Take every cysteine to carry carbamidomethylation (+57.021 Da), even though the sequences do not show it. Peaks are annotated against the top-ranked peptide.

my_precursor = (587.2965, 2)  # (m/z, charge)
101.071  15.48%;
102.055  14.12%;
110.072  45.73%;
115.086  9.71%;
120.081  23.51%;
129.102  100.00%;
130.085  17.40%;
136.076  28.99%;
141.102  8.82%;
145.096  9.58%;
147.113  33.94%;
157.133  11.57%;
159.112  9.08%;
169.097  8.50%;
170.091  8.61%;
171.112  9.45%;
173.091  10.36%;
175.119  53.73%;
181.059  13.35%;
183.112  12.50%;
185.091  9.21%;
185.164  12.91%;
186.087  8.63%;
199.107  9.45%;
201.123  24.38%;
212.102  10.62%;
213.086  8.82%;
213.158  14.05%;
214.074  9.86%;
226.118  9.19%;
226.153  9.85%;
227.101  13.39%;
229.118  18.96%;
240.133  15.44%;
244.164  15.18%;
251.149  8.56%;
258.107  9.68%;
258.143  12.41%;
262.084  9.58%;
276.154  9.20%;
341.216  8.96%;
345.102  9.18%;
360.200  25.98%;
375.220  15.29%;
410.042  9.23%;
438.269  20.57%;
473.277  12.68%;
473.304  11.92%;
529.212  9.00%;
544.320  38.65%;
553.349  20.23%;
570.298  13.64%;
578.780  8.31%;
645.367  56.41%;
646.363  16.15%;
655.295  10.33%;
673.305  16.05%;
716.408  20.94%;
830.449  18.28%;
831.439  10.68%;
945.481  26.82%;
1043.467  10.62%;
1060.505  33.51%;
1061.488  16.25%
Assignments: 175.12 [y1] | 201.12 [a2] | 229.12 [b2] | 345.10 [internal DDN] | 360.20 [y3] | 544.32 [y5] | 578.78 [parent-NH3²⁺] | 645.37 [y6] | 716.41 [y7] | 830.45 [y8] | 945.48 [y9] | 1043.47 [y10-NH3] | 1060.51 [y10]
Ranking:
1. IDDNATAIANR [secure]
PTMs: none | Theoretical neutral mass: 1172.5786 Da | Precursor error: -0.1 ppm | Intensity explained: 31% | Protein match: Adenylate kinase (DPMN_152543, A0A9D4FH08) | Observed mass: 1172.578 Da | Stretches of unproven order: A7-I8, A9-N10

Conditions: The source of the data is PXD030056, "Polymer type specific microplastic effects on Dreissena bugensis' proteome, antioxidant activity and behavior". Organism: Dreissena rostriformis bugensis. The sample: material: digestive gland. Peptides were produced with trypsin as the protease. The data come from Q Exactive HF-X.